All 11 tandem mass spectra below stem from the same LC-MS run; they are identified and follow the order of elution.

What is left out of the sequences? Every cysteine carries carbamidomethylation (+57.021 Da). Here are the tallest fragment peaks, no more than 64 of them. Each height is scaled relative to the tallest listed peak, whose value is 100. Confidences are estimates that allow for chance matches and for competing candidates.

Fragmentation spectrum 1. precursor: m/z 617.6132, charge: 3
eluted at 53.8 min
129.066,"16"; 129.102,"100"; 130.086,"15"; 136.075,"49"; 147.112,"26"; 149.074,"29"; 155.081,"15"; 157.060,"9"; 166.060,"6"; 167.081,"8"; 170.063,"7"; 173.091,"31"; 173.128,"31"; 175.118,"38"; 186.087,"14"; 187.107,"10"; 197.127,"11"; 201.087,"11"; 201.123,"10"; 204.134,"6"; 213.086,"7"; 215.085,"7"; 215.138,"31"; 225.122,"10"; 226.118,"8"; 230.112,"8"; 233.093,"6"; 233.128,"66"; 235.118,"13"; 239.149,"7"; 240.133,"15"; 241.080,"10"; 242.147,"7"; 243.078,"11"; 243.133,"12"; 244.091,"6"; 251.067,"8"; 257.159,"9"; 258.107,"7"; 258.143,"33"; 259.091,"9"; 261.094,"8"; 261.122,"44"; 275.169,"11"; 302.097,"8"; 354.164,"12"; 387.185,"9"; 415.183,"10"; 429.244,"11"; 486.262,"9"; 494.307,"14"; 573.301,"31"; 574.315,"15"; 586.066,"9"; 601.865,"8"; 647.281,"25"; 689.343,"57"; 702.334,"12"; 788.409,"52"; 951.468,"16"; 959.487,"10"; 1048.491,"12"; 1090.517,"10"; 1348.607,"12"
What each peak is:
| m/z | ion |
|---|---|
| 147.112 | y1 |
| 275.169 | y2 |
| 429.244 | y4 |
| 486.262 | y5 |
| 573.301 | y6 |
| 702.334 | y7 |
| 959.487 | y9 |
| 1090.517 | y10 |
| 1348.607 | y12 |
| 129.102 | y1-H2O |
| 130.086 | y1-NH3 |
| 257.159 | y2-H2O |
| 258.143 | y2-NH3 |
| 243.078 | b2-NH3 |
Suggested sequence: MQEIEEMEKESGPGQK as its M+1 isotope, 0.90
Elemental formula: C75H124N20O30S2
Protein match: SRSF protein kinase 1 (SRPK1, Q96SB4)

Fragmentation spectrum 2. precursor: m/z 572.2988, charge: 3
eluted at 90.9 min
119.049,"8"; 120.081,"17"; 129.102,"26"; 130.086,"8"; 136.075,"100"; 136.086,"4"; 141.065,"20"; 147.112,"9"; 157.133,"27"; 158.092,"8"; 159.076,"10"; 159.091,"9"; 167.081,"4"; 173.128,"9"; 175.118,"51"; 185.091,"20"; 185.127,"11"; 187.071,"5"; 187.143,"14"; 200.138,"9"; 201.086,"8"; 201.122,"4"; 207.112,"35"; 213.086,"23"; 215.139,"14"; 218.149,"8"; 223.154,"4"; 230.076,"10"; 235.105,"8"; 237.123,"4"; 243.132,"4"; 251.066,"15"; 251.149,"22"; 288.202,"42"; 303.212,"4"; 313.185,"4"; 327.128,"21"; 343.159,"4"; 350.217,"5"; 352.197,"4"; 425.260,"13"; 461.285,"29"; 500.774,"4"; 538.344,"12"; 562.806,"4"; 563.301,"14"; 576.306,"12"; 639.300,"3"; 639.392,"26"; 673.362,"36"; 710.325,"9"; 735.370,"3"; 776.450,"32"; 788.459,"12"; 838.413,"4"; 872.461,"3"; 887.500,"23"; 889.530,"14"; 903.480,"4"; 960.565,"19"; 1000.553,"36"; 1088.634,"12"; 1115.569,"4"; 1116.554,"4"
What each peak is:
| m/z | ion |
|---|---|
| 175.118 | y1 |
| 288.202 | y2 |
| 425.260 | y3 |
| 538.344 | y4 |
| 639.392 | y5 |
| 776.450 | y6 |
| 889.530 | y7 |
| 960.565 | y8 |
| 1088.634 | y9 |
| 187.071 | b2 |
| 158.092 | y1-NH3 |
| 159.076 | a2 |
| 313.185 | internal LQA |
| 352.197 | internal LHT |
Suggested sequence: ADPDN[Deamidated]LQALHTLHLR, 0.90
Elemental formula: C74H119N23O24
Protein match: Calpain-5 (CAPN5, O15484)

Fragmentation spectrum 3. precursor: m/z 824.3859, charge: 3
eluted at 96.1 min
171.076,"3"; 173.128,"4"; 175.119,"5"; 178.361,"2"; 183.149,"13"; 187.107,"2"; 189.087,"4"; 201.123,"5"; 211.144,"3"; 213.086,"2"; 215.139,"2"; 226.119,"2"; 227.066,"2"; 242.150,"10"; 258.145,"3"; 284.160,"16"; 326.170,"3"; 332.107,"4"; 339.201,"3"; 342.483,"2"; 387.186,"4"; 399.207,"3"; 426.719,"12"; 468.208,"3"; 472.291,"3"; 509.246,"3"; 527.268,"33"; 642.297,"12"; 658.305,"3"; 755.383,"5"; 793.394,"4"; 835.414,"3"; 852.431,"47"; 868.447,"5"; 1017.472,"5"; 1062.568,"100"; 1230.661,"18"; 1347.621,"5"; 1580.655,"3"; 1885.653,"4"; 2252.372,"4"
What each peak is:
| m/z | ion |
|---|---|
| 175.119 | y1 |
| 399.207 | y3 |
| 527.268 | y4 |
| 642.297 | y5 |
| 755.383 | y6 |
| 852.431 | y7 |
| 426.719 | y7++ |
| 1062.568 | y9 |
| 1230.661 | y11 |
| 189.087 | b2 |
| 171.076 | b2-H2O |
| 284.160 | b3-H2O |
| 183.149 | internal PL-CO |
| 211.144 | internal PL |
| 215.139 | internal TL |
| 242.150 | internal LQ |
| 326.170 | internal PLD |
| 332.107 | internal SDE |
Suggested sequence: STLQDSDEYSNPAPLPLDQHSR as its M+1 isotope, 0.90
Elemental formula: C104H160N30O40
Protein match: Leupaxin (LPXN, O60711)

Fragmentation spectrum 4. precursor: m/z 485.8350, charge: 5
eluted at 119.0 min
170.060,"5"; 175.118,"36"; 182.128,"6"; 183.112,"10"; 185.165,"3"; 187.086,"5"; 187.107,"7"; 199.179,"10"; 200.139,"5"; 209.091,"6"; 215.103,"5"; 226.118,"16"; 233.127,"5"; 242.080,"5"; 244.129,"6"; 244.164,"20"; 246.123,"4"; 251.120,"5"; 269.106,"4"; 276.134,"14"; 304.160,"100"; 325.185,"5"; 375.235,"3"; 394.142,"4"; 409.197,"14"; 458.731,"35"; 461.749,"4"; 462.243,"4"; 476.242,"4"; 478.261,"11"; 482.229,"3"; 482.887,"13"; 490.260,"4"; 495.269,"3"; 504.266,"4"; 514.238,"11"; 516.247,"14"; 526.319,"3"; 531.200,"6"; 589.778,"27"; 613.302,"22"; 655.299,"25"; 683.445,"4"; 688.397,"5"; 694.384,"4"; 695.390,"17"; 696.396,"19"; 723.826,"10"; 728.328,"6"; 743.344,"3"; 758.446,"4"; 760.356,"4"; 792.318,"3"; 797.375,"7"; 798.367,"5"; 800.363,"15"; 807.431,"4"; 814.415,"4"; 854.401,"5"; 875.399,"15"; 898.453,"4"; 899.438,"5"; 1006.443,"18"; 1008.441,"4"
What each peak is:
| m/z | ion |
|---|---|
| 175.118 | y1 |
| 304.160 | y2 |
| 409.197 | y7++ |
| 458.731 | y8++ |
| 516.247 | y9++ |
| 589.778 | y10++ |
| 655.299 | y11++ |
| 723.826 | y12++ |
| 482.887 | y12+++ |
| 276.134 | b2 |
| 743.344 | y6-NH3 |
| 800.363 | y7-NH3 |
| 898.453 | y8-H2O |
| 899.438 | y8-NH3 |
| 814.415 | b7-NH3 |
| 482.229 | precursor-NH3^5 |
| 187.107 | internal VD-CO |
| 215.103 | internal VD |
| 244.129 | internal DK |
| 269.106 | internal HM |
| 394.142 | internal MFD |
| 531.200 | internal HMFD |
Suggested sequence: FQVDKVNFHMFDVGGQRDER as its M+1 isotope, 0.90
Elemental formula: C106H158N32O32S

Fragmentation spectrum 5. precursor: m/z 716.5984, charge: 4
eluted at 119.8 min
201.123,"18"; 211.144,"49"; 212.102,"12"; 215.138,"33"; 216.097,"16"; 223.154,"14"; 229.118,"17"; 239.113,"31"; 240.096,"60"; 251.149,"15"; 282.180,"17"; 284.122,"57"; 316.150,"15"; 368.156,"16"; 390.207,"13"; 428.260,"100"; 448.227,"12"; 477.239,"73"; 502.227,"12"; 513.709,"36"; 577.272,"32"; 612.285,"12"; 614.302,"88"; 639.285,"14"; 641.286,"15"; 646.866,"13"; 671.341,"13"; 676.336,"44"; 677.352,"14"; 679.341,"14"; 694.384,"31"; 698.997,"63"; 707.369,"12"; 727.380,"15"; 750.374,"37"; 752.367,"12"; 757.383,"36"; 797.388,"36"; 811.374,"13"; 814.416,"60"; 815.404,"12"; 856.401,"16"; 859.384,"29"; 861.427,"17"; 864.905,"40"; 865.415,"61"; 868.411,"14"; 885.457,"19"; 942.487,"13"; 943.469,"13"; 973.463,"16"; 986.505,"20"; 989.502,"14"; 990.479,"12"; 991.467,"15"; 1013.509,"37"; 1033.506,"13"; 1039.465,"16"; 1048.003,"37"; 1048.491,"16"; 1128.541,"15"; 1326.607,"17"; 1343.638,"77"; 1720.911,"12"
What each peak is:
| m/z | ion |
|---|---|
| 390.207 | y4 |
| 477.239 | y5 |
| 614.302 | y6 |
| 727.380 | y7 |
| 814.416 | y8 |
| 942.487 | y9 |
| 1013.509 | y10 |
| 1128.541 | y11 |
| 1343.638 | y13 |
| 797.388 | y15++ |
| 1048.003 | y20++ |
| 698.997 | y20+++ |
| 1326.607 | y13-NH3 |
| 990.479 | y19-H2O++ |
| 239.113 | b2-H2O |
| 240.096 | b2-NH3 |
| 368.156 | b3-H2O |
| 679.341 | b6-H2O |
| 750.374 | b7-H2O |
| 1033.506 | b10-H2O |
| 201.123 | internal IS |
| 211.144 | internal PL |
| 216.097 | internal SQ |
| 223.154 | internal HI-CO |
| 251.149 | internal HI |
| 282.180 | internal PLA |
| 284.122 | internal PAD |
| 502.227 | internal PADFA |
| 639.285 | internal PADFAH |
Suggested sequence: QQETPLAPADFAHISQDAQSLHSGASR as its M+1 isotope, 0.90
Elemental formula: C121H188N38O43
Protein match: Serine/threonine-protein kinase/endoribonuclease IRE2 (ERN2, Q76MJ5)

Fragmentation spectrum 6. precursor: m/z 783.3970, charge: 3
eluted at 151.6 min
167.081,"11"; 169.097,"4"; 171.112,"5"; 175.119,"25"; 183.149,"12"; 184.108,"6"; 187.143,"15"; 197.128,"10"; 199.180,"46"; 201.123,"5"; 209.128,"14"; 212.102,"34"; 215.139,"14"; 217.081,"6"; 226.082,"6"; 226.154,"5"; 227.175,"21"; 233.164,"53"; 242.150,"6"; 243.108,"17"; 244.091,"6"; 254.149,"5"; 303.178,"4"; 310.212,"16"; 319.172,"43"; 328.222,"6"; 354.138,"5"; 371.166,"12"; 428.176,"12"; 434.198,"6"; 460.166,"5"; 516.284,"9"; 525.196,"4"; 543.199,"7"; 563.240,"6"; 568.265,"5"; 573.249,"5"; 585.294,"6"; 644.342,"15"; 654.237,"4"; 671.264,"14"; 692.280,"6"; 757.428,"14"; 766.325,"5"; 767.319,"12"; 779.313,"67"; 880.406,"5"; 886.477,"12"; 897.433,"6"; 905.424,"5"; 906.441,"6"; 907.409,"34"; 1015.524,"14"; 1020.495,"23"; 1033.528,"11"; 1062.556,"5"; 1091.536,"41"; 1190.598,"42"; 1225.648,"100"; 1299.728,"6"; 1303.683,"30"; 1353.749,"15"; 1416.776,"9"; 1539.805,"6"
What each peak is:
| m/z | ion |
|---|---|
| 175.119 | y1 |
| 319.172 | y3 |
| 434.198 | y4 |
| 563.240 | y5 |
| 692.280 | y6 |
| 779.313 | y7 |
| 907.409 | y8 |
| 1020.495 | y9 |
| 1091.536 | y10 |
| 1190.598 | y11 |
| 1303.683 | y12 |
| 1416.776 | y13 |
| 233.164 | a2 |
| 428.176 | internal PNTD |
| 460.166 | internal TDDQ |
| 671.264 | internal PNTDDQ |
Suggested sequence: FIPNTDDQIIVALKSEEDSGR as its M+1 isotope, 0.90
Elemental formula: C101H163N27O37
Protein match: Soluble calcium-activated nucleotidase 1 (CANT1, Q8WVQ1)

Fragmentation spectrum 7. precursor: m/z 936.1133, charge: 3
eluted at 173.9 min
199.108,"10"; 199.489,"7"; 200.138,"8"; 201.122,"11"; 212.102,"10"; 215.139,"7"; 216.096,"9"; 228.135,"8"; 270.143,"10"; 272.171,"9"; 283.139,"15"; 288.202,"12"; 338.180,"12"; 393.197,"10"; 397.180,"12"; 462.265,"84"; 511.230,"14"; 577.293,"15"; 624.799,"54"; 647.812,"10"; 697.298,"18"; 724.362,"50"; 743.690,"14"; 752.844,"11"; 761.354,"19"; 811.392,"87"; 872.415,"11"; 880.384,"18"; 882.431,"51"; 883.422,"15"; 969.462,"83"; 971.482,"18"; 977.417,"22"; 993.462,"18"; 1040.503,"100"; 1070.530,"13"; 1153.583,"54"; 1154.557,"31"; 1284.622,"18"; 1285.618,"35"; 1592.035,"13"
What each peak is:
| m/z | ion |
|---|---|
| 462.265 | y4 |
| 577.293 | y5 |
| 724.362 | y6 |
| 811.392 | y7 |
| 882.431 | y8 |
| 969.462 | y9 |
| 1040.503 | y10 |
| 1153.583 | y11 |
| 1284.622 | y12 |
| 511.230 | b5-H2O |
| 199.108 | internal PT |
| 200.138 | internal NL-CO |
| 201.122 | internal TV |
| 212.102 | internal NP |
| 216.096 | internal TN |
| 228.135 | internal NL |
| 283.139 | internal PNA |
| 397.180 | internal NPNA |
| 1285.618 | y12 13C |
Suggested sequence: WSPTGPGTNNPNANLMLASASFDSTVR as its M+1 isotope, 0.90
Elemental formula: C120H185N35O41S
Protein match: F-box-like/WD repeat-containing protein TBL1XR1 (TBL1XR1, Q9BZK7)

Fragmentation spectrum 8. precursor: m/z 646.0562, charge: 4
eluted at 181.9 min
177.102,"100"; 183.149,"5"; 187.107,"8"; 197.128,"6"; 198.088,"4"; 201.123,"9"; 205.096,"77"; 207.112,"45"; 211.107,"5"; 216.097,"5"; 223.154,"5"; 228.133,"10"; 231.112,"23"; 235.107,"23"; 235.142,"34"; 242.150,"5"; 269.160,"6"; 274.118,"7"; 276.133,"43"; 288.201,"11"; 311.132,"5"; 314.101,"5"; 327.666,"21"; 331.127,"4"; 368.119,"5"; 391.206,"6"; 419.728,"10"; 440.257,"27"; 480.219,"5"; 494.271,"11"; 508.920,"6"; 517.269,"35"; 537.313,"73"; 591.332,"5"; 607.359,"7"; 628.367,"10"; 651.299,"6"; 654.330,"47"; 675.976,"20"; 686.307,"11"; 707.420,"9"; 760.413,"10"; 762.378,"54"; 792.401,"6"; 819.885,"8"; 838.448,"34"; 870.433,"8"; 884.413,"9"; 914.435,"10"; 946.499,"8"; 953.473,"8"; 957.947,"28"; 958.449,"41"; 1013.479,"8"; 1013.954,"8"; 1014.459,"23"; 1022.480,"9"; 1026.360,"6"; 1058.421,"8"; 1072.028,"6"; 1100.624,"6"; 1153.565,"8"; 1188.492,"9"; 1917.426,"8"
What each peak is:
| m/z | ion |
|---|---|
| 517.269 | y4 |
| 654.330 | y5 |
| 327.666 | y5++ |
| 838.448 | y7 |
| 419.728 | y7++ |
| 953.473 | y8 |
| 1153.565 | y10 |
| 762.378 | y13++ |
| 819.885 | y14++ |
| 884.413 | y15++ |
| 957.947 | y16++ |
| 205.096 | b2 |
| 276.133 | b3 |
| 177.102 | a2 |
| 207.112 | internal AY-CO |
| 228.133 | internal VQ |
| 235.107 | internal AY |
| 480.219 | internal HNLD |
| 958.449 | y16++ 13C |
Suggested sequence: GFAYVQFEDVRDAEDALHNLDR as its M+1 isotope, 0.85
Elemental formula: C113H166N32O38
Protein match: Serine/arginine-rich splicing factor 10 (SRSF10, O75494)

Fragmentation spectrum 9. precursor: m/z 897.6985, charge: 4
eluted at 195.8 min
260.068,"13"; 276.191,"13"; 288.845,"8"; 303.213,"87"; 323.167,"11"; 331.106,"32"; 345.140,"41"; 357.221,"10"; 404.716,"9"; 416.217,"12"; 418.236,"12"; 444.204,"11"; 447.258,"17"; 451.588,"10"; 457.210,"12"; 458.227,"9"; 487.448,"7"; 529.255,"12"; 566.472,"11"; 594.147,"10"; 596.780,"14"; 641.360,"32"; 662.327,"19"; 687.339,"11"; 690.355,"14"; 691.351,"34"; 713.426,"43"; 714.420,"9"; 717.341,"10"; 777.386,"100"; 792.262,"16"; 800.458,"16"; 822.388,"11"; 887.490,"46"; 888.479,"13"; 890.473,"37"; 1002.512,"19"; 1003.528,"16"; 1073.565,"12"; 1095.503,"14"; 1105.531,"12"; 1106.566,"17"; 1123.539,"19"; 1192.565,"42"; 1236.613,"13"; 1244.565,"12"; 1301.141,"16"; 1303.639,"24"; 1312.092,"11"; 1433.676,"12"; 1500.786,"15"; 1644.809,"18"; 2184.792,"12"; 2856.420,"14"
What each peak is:
| m/z | ion |
|---|---|
| 303.213 | y2 |
| 418.236 | y3 |
| 713.426 | y6 |
| 357.221 | y6++ |
| 800.458 | y7 |
| 887.490 | y8 |
| 1002.512 | y9 |
| 1073.565 | y10 |
| 1433.676 | y13 |
| 717.341 | y13++ |
| 777.386 | y21+++ |
| 345.140 | b3 |
| 444.204 | b4 |
| 690.355 | b6 |
| 457.210 | internal PLMD |
Suggested sequence: TENVFVDEPLIHATTYIPLMDNADSSPVVDKR as its M+1 isotope, 0.90
Elemental formula: C158H248N40O53S
Protein match: Kinectin (KTN1, Q86UP2)

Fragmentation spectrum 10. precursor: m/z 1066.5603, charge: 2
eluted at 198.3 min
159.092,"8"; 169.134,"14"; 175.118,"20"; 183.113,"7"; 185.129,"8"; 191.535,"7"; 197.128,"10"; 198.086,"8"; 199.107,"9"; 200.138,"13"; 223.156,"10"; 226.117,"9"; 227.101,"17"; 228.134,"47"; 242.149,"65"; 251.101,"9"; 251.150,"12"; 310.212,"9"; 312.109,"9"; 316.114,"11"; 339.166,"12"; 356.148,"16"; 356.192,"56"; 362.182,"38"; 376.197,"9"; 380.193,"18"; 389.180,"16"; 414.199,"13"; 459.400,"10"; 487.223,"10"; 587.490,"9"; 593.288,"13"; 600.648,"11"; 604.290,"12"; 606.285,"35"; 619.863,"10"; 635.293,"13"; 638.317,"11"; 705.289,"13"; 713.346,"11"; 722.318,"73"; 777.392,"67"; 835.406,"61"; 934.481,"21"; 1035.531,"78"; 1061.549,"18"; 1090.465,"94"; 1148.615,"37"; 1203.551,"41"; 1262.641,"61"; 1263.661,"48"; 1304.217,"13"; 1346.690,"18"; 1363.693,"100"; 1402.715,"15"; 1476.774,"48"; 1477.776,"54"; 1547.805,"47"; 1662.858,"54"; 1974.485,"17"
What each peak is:
| m/z | ion |
|---|---|
| 175.118 | y1 |
| 376.197 | y3 |
| 635.293 | y5 |
| 722.318 | y6 |
| 835.406 | y7 |
| 934.481 | y8 |
| 1035.531 | y9 |
| 1148.615 | y10 |
| 1262.641 | y11 |
| 1363.693 | y12 |
| 1476.774 | y13 |
| 1547.805 | y14 |
| 1662.858 | y15 |
| 242.149 | b2 |
| 356.192 | b3 |
| 487.223 | y4-NH3 |
| 705.289 | y6-NH3 |
| 1346.690 | y12-NH3 |
| 339.166 | b3-NH3 |
| 638.317 | b6-NH3 |
| 185.129 | internal AL |
| 200.138 | internal NL-CO |
| 228.134 | internal NL |
| 414.199 | internal NLDA |
| 1477.776 | y13 13C |
Suggested sequence: LQNLDALTNLTVLSMQSNR as its M+1 isotope, 0.90
Elemental formula: C89H155N27O31S
Protein match: Protein phosphatase 1 regulatory subunit 7 (PPP1R7, Q15435)

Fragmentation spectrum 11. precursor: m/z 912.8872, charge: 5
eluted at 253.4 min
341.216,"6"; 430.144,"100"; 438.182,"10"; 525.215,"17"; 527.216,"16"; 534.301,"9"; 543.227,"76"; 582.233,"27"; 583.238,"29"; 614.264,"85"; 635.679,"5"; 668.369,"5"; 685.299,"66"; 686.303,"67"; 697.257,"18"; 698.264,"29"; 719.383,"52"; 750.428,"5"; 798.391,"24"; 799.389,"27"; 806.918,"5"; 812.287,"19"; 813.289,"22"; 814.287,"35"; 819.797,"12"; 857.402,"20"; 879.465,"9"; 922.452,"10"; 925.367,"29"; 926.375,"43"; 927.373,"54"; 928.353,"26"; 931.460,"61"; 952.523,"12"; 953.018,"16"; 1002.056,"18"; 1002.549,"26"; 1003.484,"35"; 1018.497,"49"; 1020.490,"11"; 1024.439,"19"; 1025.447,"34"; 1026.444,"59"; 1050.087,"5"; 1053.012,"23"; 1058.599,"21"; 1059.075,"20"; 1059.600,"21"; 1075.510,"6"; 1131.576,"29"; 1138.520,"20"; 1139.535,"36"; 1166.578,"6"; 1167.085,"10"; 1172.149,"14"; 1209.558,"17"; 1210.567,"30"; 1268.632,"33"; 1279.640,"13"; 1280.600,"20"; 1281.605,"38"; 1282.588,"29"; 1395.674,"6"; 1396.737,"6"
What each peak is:
| m/z | ion |
|---|---|
| 534.301 | y4 |
| 719.383 | y6 |
| 931.460 | y8 |
| 1018.497 | y9 |
| 1131.576 | y10 |
| 1268.632 | y11 |
| 1396.737 | y12 |
| 806.918 | y14++ |
| 1003.484 | y17++ |
| 1053.012 | y18++ |
| 1166.578 | y20++ |
| 1059.600 | b9 |
| 750.428 | b13++ |
| 952.523 | b16++ |
| 1002.056 | b17++ |
| 668.369 | b17+++ |
| 1058.599 | b18++ |
| 1172.149 | b20++ |
| 798.391 | y14-NH3++ |
| 1050.087 | b18-NH3++ |
| 341.216 | internal LLN |
| 953.018 | b16++ 13C |
| 1002.549 | b17++ 13C |
| 1167.085 | y20++ 13C |
Suggested sequence: KVFAENKEIQKLAEQFVLLNLVYETTDKHLSPDGQYVPR, 0.90
Elemental formula: C208H327N53O62
Protein match: Anterior gradient protein 2 homolog (AGR2, O95994)

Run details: Sample origin: Homo sapiens. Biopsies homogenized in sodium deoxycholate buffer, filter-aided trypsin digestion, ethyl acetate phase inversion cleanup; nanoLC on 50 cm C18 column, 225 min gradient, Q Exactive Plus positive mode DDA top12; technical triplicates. The sample: material: colon mucosa biopsy; clinical group: rheumatoid arthritis, gastrointestinal healthy; method: label-free LC-MS/MS, Q Exactive Plus, positive DDA. The proteins were cleaved with trypsin. Fragmentation type: HCD.